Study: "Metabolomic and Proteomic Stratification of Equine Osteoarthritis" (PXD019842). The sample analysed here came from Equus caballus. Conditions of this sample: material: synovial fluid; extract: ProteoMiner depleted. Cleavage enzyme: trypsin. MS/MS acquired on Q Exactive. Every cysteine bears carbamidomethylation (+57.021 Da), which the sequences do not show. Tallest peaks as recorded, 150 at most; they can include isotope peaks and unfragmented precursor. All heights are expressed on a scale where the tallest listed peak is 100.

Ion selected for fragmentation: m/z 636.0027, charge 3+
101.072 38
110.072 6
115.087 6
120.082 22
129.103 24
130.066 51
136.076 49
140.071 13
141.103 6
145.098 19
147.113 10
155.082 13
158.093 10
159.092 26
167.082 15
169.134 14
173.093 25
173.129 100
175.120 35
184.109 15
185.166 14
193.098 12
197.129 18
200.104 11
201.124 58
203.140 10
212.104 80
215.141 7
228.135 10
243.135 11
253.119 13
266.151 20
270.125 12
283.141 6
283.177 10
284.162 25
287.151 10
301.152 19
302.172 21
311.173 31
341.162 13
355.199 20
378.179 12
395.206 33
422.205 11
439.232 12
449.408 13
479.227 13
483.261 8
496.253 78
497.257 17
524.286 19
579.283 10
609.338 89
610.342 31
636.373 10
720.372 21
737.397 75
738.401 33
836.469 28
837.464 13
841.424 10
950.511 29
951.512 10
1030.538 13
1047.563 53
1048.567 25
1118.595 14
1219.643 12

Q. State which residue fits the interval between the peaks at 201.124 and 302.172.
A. Between the peaks lies a gap of 101.048, matching threonine (T), for which the residue mass is 101.048.

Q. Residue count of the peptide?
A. Its length is 17 residues.

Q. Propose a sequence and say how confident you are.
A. SLTAQWTAPNVQLTGYR
ID confidence: 0.99

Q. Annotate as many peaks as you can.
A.
- y1, 175.120
- y3, 395.206
- y4, 496.253
- y5, 609.338
- y6, 737.397
- y7, 836.469
- y8, 950.511
- y9, 1047.563
- y9++, 524.286
- y10, 1118.595
- y11, 1219.643
- b2, 201.124
- b3, 302.172
- y1-NH3, 158.093
- y3-NH3, 378.179
- y4-NH3, 479.227
- y6-NH3, 720.372
- y9-NH3, 1030.538
- b3-H2O, 284.162
- b4-H2O, 355.199
- b5-H2O, 483.261
- b8-H2O, 841.424
- a2, 173.129
- internal TA-CO, 145.098
- internal TA-H2O, 155.082
- internal TA, 173.093
- internal PN-CO, 184.109
- internal LT-H2O, 197.129
- internal AQ, 200.104
- internal PN, 212.104
- internal LT, 215.141
- internal VQ, 228.135
- internal APN, 283.141
- internal TAQ, 301.152
- internal PNV, 311.173
- internal PNVQ, 439.232
- immonium Q, 101.072
- immonium Y, 136.076
- immonium W, 159.092
- y4 isotope, 497.257
- y5 isotope, 610.342
- y6 isotope, 738.401
- y8 isotope, 951.512
- y9 isotope, 1048.567

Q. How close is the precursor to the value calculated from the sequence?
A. theoretical_mz=635.9988; error=+6.2 ppm.

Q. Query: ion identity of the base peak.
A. m/z 173.129 is identified as a2, representing the first 2 residues (SL), charge 1+, minus CO.

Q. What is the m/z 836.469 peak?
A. The peak at m/z 836.469 belongs to y7, i.e. the last 7 residues (VQLTGYR), charge 1+.

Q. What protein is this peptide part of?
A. Fibronectin (FN1, Q28377), residues 1828 to 1844.